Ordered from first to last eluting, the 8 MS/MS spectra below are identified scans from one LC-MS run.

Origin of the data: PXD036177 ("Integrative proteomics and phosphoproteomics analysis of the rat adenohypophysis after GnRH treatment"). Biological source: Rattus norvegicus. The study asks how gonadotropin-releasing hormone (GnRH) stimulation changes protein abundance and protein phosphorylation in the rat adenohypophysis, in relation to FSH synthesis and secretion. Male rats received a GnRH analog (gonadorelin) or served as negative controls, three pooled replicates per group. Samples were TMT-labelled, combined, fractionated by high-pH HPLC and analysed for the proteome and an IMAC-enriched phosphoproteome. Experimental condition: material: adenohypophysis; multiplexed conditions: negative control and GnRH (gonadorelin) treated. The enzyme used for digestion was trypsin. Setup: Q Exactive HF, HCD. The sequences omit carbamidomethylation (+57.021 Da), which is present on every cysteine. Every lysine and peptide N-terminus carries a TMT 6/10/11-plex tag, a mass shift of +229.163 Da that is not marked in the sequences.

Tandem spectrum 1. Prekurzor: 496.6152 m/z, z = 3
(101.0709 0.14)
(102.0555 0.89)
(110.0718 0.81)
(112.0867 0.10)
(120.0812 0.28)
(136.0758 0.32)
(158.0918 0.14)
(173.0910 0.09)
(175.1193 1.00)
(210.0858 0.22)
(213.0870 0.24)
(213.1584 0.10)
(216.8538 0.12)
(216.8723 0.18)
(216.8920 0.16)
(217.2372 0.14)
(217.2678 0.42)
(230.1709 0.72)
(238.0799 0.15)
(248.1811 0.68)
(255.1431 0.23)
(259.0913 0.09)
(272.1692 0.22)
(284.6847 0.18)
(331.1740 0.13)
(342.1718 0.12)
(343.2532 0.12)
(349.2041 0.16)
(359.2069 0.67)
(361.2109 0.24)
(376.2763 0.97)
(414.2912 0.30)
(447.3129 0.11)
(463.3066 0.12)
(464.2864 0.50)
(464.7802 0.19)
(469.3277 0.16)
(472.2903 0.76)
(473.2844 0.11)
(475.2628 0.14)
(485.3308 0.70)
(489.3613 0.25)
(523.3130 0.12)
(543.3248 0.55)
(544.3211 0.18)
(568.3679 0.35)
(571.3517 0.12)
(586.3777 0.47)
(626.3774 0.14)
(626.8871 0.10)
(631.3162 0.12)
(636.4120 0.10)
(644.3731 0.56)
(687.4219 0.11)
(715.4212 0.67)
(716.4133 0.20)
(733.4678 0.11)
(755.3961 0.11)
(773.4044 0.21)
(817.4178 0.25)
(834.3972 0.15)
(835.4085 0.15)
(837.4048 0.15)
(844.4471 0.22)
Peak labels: imm(E) at 102.0555 | imm(R-NH3) at 112.0867 | y1-NH3 at 158.0918 | int AT at 173.0910 | y1 at 175.1193 | tag ion at 230.1709 | y2-NH3 at 255.1431 | int EE at 259.0913 | y2 at 272.1692 | y3-NH3 at 342.1718 | b1 at 343.2532 | y3 at 359.2069 | b2 at 414.2912 | y4 at 472.2903 | b3 at 485.3308 | y5 at 543.3248 | b4-H2O at 568.3679 | b4 at 586.3777 | y6 at 644.3731 | a5 at 687.4219 | b5 at 715.4212 | y7-H2O at 755.3961 | y7 at 773.4044 | b6 at 844.4471
Peptide: LAATEETAISPR (prob. 99%)
Chemical formula: C61[13C]4H111N16[15N]O22 | Cleavages seen: 11 of 11 | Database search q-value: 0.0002 | Neutral mass: 1486.824 Da | Order not shown by the fragments: none

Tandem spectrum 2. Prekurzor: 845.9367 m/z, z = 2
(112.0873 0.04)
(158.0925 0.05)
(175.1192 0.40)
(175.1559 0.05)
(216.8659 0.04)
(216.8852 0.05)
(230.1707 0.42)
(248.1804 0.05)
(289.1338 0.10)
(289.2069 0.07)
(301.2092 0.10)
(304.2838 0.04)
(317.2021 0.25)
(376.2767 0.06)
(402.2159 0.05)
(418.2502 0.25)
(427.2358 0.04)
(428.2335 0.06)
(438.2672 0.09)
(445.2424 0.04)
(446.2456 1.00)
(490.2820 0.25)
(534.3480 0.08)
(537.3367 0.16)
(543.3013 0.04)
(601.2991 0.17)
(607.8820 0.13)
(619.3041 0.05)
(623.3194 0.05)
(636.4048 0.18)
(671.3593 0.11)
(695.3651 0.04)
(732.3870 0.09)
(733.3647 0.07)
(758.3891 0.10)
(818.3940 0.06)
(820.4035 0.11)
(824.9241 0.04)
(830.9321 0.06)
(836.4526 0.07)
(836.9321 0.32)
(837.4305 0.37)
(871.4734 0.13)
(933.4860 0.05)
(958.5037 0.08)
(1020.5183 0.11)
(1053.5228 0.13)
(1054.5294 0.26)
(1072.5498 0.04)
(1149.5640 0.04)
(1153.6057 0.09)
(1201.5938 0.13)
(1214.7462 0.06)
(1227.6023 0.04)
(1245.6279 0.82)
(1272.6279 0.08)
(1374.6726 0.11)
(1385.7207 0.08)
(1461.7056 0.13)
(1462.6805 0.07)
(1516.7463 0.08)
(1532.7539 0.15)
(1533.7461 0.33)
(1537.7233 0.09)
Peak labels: imm(R-NH3) at 112.0873 | y1-NH3 at 158.0925 | y1 at 175.1192 | tag ion at 230.1707 | y2-NH3 at 289.1338 | a1 at 289.2069 | b1 at 317.2021 | y3-NH3 at 402.2159 | a2 at 418.2502 | b2-H2O at 428.2335 | b2 at 446.2456 | y4 at 490.2820 | b3 at 543.3013 | y11(2+) at 623.3194 | b4 at 671.3593 | y6 at 733.3647 | b5 at 758.3891 | y7 at 820.4035 | p-H2O(2+) at 836.9321 | p-NH3(2+) at 837.4305 | b6 at 871.4734 | y8 at 933.4860 | b7 at 958.5037 | y9 at 1020.5183 | b8-H2O at 1054.5294 | b8 at 1072.5498 | b9 at 1201.5938 | y11 at 1245.6279 | b10 at 1272.6279 | y12 at 1374.6726 | b11 at 1385.7207 | b12 at 1516.7463
Peptide: SEPQSLSNEALMR (prob. 99%)
Chemical formula: C67[13C]4H120N19[15N]O25S | Cleavages seen: 12 of 12 | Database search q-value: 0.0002 | Neutral mass: 1689.859 Da | Order not shown by the fragments: none
Likely interfering peptide: AHVVPCFDASK, 2+, precursor 844.97. Ions: y1 at 376.2767 | b2 at 438.2672 | y3 at 534.3480 | b3 at 537.3367 | b4 at 636.4048 | y7 at 1053.5228

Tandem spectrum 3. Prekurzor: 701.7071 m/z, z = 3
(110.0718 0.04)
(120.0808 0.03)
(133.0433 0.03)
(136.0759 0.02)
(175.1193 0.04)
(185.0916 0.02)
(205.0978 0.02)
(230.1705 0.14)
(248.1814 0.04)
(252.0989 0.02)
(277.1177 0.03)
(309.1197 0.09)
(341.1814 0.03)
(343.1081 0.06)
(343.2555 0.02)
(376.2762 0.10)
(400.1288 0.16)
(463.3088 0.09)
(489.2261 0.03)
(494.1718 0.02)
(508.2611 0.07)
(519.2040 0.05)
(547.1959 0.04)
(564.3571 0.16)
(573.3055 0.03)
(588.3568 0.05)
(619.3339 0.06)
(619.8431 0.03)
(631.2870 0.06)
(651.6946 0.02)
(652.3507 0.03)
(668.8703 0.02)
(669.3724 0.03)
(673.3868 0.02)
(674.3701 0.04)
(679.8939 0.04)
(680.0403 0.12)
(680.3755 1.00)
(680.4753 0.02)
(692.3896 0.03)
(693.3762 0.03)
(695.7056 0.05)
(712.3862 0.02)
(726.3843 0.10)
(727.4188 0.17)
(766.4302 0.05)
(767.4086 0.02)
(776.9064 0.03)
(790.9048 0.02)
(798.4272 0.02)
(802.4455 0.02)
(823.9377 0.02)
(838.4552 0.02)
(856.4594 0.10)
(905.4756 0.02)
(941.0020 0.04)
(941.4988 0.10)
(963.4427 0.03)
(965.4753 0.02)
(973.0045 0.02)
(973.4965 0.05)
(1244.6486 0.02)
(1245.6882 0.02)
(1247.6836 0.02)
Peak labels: imm(Y) at 136.0759 | tag ion at 230.1705 | y1 at 376.2762 | b2 at 508.2611 | y3-CH4SO at 588.3568 | b6(2+) at 619.3339 | y3 at 652.3507 | b7(2+) at 668.8703 | b7(2+) M+1 at 669.3724 | p-CH4SO(3+) at 680.3755 | p-H2O(3+) at 695.7056 | b8(2+) at 726.3843 | y9-CH4SO(2+) at 766.4302 | b9(2+) at 790.9048 | y9(2+) at 798.4272
Peptide: YDGKWEVDEM(ox)K (prob. 90%)
Chemical formula: C86[13C]12H150N17[15N]3O28S | Cleavages seen: 6 of 10 | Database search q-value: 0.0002 | Neutral mass: 2102.099 Da | Order not shown by the fragments: Y1-D2, G3-E6

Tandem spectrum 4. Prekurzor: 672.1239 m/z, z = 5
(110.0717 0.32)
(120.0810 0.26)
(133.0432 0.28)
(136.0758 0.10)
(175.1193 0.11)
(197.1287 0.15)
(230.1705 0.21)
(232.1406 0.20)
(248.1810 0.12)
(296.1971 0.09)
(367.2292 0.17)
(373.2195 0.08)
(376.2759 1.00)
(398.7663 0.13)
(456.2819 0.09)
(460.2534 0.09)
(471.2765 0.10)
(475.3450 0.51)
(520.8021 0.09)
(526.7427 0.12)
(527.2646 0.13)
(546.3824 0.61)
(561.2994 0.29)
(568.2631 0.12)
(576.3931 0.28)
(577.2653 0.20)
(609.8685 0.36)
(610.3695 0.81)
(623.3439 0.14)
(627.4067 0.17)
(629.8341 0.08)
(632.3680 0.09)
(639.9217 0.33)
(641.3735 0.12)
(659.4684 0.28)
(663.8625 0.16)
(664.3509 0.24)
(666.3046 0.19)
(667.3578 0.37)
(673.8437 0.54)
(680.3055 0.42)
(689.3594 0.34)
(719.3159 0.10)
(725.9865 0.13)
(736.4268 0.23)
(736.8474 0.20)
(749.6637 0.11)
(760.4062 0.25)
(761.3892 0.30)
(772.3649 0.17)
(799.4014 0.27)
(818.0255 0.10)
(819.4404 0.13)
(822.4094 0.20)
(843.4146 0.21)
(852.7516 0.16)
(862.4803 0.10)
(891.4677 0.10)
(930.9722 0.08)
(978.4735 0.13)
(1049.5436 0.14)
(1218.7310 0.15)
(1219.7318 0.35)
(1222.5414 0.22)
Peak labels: imm(H) at 110.0717 | imm(F) at 120.0810 | imm(C(cam)) at 133.0432 | tag ion at 230.1705 | b1 at 367.2292 | y1 at 376.2759 | y2 at 475.3450 | b7(2+) at 526.7427 | b8-H2O(2+) at 568.2631 | y3 at 576.3931 | b8(2+) at 577.2653 | b17(3+) at 725.9865 | y4 at 736.4268 | b18(3+) at 749.6637
Peptide: HQGPCDQTPSPCHGVQCAFGAVCTVK (prob. 90%)
Chemical formula: C135[13C]8H224N40[15N]2O43S4 | Cleavages seen: 9 of 25 | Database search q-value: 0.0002 | Neutral mass: 3355.583 Da | Order not shown by the fragments: Q2-Q7, P9-C17, F19-V22

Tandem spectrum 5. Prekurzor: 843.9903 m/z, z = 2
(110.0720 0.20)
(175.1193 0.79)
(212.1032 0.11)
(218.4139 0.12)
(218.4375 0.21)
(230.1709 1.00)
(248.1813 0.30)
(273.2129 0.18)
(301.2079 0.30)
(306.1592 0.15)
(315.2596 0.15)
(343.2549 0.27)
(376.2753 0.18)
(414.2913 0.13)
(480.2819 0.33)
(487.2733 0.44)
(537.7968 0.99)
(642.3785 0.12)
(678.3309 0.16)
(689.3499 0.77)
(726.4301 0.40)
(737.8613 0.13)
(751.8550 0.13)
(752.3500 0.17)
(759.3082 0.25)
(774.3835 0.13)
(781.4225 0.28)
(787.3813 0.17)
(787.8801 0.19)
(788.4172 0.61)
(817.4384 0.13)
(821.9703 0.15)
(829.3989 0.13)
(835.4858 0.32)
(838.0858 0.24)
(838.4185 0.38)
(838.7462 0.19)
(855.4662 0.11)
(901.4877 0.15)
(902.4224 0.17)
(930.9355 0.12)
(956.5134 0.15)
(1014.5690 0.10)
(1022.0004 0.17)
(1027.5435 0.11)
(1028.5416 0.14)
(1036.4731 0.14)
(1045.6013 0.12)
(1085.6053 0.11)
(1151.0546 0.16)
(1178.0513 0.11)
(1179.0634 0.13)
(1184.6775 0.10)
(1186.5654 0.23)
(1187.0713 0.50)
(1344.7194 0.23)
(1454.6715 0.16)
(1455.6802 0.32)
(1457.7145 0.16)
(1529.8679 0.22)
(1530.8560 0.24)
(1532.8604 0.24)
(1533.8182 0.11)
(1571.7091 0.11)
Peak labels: y1 at 175.1193 | tag ion at 230.1709 | a1 at 315.2596 | b1 at 343.2549 | b4 at 642.3785 | p-NH3(2+) at 835.4858 | b7 at 901.4877 | b8 at 1014.5690 | y10 at 1045.6013 | b9 at 1085.6053 | b10 at 1184.6775 | y13 at 1344.7194
Peptide: LGNQSTALAVQTVR (prob. 99%)
Chemical formula: C69[13C]4H128N21[15N]O23 | Cleavages seen: 7 of 13 | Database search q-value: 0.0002 | Neutral mass: 1685.966 Da | Order not shown by the fragments: G2-Q4, S5-A7, Q11-V13

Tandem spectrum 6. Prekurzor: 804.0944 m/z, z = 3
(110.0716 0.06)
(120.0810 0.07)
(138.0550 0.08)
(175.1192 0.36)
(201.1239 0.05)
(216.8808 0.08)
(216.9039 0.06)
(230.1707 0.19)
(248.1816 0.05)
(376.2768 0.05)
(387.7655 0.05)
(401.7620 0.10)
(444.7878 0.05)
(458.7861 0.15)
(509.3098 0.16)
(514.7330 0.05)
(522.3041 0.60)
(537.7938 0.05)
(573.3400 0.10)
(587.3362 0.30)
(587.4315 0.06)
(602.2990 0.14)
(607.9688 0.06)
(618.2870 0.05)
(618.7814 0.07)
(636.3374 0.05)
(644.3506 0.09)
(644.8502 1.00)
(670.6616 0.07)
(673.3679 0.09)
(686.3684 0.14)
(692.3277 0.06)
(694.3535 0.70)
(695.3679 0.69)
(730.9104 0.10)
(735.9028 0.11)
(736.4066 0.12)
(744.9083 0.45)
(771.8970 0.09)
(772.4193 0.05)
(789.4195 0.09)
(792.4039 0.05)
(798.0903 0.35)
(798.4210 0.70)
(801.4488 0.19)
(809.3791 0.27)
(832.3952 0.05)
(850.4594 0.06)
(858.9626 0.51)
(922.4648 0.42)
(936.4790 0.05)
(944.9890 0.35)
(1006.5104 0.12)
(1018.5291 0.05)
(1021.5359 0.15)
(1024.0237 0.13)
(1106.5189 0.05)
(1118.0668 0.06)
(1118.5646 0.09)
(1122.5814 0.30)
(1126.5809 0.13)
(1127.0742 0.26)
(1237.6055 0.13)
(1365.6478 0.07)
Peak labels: imm(F) at 120.0810 | y1 at 175.1192 | int TV at 201.1239 | tag ion at 230.1707 | b3(2+) at 401.7620 | b4(2+) at 458.7861 | y4 at 522.3041 | b6(2+) at 587.3362 | b1 at 587.4315 | b7-NH3(2+) at 636.3374 | b7(2+) at 644.8502 | b8-H2O(2+) at 686.3684 | y6 at 694.3535 | b8(2+) at 695.3679 | b9-H2O(2+) at 735.9028 | b9-H2O(2+) M+1 at 736.4066 | b9(2+) at 744.9083 | p-H2O(3+) at 798.0903 | p-NH3(3+) at 798.4210 | b10(2+) at 801.4488 | y7 at 809.3791 | b11-NH3(2+) at 850.4594 | b11(2+) at 858.9626 | y8 at 922.4648 | b13-NH3(2+) at 936.4790 | b13(2+) at 944.9890 | b14(2+) at 1018.5291 | y9 at 1021.5359 | y10 at 1122.5814 | y11 at 1237.6055
Peptide: KSQNEQDTVLDGDFTVR (prob. 99%)
Chemical formula: C97[13C]8H170N26[15N]2O36 | Cleavages seen: 12 of 16 | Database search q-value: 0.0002 | Neutral mass: 2409.261 Da | Order not shown by the fragments: S2-Q3, E5-Q6, G12-D13, T15-V16

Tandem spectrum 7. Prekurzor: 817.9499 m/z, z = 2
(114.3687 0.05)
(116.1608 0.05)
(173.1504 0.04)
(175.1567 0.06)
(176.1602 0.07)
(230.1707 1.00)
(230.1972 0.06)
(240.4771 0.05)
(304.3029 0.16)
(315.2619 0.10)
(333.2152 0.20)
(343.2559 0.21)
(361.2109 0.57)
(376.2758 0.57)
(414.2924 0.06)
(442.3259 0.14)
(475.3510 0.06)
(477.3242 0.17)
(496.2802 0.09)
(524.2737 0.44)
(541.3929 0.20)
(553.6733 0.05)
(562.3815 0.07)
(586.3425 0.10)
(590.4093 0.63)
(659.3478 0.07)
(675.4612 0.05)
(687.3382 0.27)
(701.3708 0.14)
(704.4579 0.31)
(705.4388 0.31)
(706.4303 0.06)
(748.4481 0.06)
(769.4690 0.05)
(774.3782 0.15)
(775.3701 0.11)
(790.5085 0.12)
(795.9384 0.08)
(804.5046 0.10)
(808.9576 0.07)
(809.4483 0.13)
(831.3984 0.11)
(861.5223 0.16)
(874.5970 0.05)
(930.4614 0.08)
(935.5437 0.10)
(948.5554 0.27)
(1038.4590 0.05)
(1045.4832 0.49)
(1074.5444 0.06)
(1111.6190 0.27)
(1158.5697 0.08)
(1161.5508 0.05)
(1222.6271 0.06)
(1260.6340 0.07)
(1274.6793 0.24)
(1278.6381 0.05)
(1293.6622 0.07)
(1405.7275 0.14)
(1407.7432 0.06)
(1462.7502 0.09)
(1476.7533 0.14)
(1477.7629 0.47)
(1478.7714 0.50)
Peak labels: tag ion at 230.1707 | a1 at 333.2152 | b1 at 361.2109 | y1 at 376.2758 | y2 at 477.3242 | a2 at 496.2802 | b2 at 524.2737 | y3 at 590.4093 | a3 at 659.3478 | b3 at 687.3382 | y4 at 705.4388 | b4 at 774.3782 | y5 at 804.5046 | b5 at 831.3984 | y6 at 861.5223 | b6 at 930.4614 | y7 at 948.5554 | b7 at 1045.4832 | y8 at 1111.6190 | b8 at 1158.5697 | y9 at 1274.6793
Peptide: MYYSGVDLTK (prob. 99%)
Chemical formula: C69[13C]8H121N13[15N]2O21S | Cleavages seen: 9 of 9 | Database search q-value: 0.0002 | Neutral mass: 1633.885 Da | Order not shown by the fragments: none

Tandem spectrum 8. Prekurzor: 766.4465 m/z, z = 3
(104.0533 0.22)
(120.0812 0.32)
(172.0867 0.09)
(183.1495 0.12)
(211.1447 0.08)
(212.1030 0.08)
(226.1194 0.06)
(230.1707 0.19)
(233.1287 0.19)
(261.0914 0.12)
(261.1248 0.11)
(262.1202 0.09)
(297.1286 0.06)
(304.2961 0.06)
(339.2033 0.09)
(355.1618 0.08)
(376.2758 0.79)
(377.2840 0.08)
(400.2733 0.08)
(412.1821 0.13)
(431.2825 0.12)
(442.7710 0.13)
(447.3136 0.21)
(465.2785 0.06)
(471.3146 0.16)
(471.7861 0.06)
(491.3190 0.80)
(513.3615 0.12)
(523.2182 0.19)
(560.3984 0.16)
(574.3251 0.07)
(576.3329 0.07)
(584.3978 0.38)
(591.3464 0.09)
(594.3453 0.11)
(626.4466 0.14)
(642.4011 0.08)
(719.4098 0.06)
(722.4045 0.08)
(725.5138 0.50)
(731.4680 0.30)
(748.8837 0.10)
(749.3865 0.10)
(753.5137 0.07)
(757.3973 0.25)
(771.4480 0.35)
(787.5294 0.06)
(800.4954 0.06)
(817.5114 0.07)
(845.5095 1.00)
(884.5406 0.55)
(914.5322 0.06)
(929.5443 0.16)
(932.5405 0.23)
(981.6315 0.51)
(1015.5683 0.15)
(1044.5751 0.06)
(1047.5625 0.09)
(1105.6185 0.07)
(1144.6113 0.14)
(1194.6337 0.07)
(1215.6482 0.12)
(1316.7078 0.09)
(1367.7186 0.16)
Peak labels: imm(M) at 104.0533 | tag ion at 230.1707 | y1 at 376.2758 | b2 at 400.2733 | y2 at 447.3136 | y7(2+) at 491.3190 | b3 at 513.3615 | y3 at 560.3984 | b4 at 642.4011 | b5 at 771.4480 | y5 at 787.5294 | b6 at 884.5406 | y7 at 981.6315 | b7 at 1015.5683 | b8 at 1144.6113 | b9 at 1215.6482 | b10 at 1316.7078
Peptide: AVLEELMEATPPNLLAK (prob. 99%)
Chemical formula: C98[13C]8H179N21[15N]2O30S | Cleavages seen: 13 of 16 | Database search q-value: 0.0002 | Neutral mass: 2296.318 Da | Order not shown by the fragments: A1-V2, N13-L14